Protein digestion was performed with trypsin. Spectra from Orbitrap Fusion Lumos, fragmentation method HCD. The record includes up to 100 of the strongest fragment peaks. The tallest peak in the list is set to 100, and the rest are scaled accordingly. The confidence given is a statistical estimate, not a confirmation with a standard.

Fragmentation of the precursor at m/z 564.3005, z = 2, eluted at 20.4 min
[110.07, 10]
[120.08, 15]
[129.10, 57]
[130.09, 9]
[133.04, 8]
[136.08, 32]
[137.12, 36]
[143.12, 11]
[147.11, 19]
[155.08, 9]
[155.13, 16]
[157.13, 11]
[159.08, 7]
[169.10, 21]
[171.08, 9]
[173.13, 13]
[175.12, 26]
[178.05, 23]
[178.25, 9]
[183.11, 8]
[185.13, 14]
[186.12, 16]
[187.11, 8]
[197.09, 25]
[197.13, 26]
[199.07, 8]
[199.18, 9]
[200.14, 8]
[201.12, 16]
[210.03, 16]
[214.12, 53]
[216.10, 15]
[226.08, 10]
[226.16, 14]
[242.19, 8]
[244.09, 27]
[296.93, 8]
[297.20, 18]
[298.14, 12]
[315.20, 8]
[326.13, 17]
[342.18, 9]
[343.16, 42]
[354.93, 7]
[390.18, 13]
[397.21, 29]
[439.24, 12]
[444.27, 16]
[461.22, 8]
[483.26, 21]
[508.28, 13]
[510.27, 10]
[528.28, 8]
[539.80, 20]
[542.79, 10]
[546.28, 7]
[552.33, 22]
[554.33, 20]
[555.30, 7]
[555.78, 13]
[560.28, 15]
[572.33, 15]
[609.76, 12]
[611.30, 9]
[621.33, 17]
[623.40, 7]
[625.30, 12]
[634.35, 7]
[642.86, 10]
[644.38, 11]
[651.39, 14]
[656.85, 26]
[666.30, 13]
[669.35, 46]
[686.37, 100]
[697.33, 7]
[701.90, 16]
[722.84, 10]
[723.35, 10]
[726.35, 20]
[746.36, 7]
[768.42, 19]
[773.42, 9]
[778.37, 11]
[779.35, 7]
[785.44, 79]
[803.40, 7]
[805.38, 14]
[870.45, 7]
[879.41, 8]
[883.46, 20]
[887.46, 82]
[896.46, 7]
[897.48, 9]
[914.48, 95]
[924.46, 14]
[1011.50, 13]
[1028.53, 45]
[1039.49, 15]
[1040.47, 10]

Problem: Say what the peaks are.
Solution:
120.08 immonium F
137.12 y(1)-H2O
155.13 y(1)
186.12 a(2)
197.09 b(2)-NH3
214.12 b(2)
226.16 y(2)
297.20 y(3)
326.13 b(3)-NH3
342.18 int(VNQ)
343.16 b(3)
390.18 int(NQF)
444.27 y(4)
555.30 prec-H2O^2
555.78 prec-NH3^2
572.33 y(5)
686.37 y(6)
768.42 y(7)-NH3
785.44 y(7)
896.46 y(8)-H2O
914.48 y(8)
1011.50 y(9)-NH3
1028.53 y(9)

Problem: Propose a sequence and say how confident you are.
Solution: VNEVNQFAAK(+8)
Estimated confidence: 99%

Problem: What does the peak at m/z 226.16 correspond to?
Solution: You are looking at y(2) at m/z 226.16, which corresponds to the last 2 residues (AK), charge 1+.

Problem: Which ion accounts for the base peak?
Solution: It is y(6) at m/z 686.37: the last 6 residues (NQFAAK), charge 1+.

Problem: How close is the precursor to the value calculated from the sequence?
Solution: Theoretical m/z 564.3004; mass error +0.2 ppm.

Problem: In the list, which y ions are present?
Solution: y1, y2, y3, y4, y5, y6, y7, y8 and y9.